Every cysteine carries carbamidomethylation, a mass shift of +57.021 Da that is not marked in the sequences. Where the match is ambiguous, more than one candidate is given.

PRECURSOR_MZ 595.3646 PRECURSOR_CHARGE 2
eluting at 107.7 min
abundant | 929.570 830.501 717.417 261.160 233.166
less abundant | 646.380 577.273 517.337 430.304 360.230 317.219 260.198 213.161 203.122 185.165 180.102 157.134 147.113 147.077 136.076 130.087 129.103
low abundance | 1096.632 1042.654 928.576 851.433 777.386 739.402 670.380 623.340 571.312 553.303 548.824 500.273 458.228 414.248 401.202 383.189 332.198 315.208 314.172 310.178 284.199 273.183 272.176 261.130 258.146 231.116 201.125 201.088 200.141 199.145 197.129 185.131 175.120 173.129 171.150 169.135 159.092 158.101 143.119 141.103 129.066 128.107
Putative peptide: FLVLAESLGLK (confidence 0.99)
Molecular formula: C57H96N12O15
Calculated mass: 1188.7118 Da
Error: +2.4 ppm
Share of listed intensity explained: 79%
Backbone bonds with an ion: 10 of 10
Measured neutral mass: 1188.715 Da
Order not shown by the fragments: none
Peak identities:
m/z 233.166: a2
m/z 261.160: b2
m/z 929.570: y9
m/z 830.501: y8
m/z 717.417: y7
m/z 185.165: internal LV-CO
m/z 317.219: y3
m/z 129.103: y1-H2O
m/z 646.380: y6
m/z 517.337: y5
m/z 360.230: b3
m/z 147.113: y1
m/z 213.161: internal LV
m/z 430.304: y4
m/z 130.087: y1-NH3
m/z 157.134: internal LA-CO
m/z 260.198: y2
m/z 1042.654: y10
m/z 185.131: internal LA
m/z 258.146: internal SLG
m/z 314.172: internal LAE
m/z 284.199: internal VLA
m/z 201.125: internal SL
m/z 201.088: internal AE
m/z 173.129: internal SL-CO
m/z 401.202: internal LAES

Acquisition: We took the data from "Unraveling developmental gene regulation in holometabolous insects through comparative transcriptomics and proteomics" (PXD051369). The sample material stems from Bombyx mori. The sample: material: whole animal; time: pupa, day 3 post-pupation; stage: pupa. Digestion was done with trypsin. For these measurements the instrument was Orbitrap Exploris 480 and fragmentation was done by HCD.